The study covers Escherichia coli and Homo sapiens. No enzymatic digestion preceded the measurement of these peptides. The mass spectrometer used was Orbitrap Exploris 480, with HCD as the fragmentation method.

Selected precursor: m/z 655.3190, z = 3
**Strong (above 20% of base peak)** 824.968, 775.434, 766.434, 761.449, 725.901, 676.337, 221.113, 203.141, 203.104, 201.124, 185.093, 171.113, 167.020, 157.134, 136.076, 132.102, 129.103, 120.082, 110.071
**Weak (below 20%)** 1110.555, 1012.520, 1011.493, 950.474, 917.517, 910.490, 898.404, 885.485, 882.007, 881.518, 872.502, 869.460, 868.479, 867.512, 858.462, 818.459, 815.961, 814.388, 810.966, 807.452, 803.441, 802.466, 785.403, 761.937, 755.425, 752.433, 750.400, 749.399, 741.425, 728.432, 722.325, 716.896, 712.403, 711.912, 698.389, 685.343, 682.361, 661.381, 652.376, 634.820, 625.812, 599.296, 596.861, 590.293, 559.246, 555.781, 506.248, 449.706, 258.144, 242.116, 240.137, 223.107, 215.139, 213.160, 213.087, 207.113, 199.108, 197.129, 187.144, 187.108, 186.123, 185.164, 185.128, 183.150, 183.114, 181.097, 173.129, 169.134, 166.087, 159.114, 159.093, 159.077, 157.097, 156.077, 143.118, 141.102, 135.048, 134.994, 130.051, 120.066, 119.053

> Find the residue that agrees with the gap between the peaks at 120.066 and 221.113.
Observed 101.047, residue mass 101.048, matched to threonine (T).

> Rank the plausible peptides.
PTYGDLNHLVSATMSGVTT
ID confidence: very strong, 99%

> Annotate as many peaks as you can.
120.066 is y1 | 221.113 is y2 | 199.108 is b2 | 898.404 is b8 | 449.706 is b8^2 | 1011.493 is b9 | 506.248 is b9^2 | 1110.555 is b10 | 555.781 is b10^2 | 599.296 is b11^2 | 634.820 is b12^2 | 685.343 is b13^2 | 203.104 is y2-18 | 181.097 is b2-18 | 590.293 is b11-18^2 | 625.812 is b12-18^2 | 676.337 is b13-18^2 | 171.113 is a2 | 258.144 is internal-VSA | 110.071 is imm. H | 136.076 is imm. Y

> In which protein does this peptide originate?
Tubulin beta-3 chain (TUBB3, Q13509, Homo sapiens), residues 220 to 238; number of other genes with the same peptide: 8.

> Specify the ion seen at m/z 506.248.
The m/z 506.248 peak is b9^2, meaning the first 9 residues (PTYGDLNHL), charge 2+.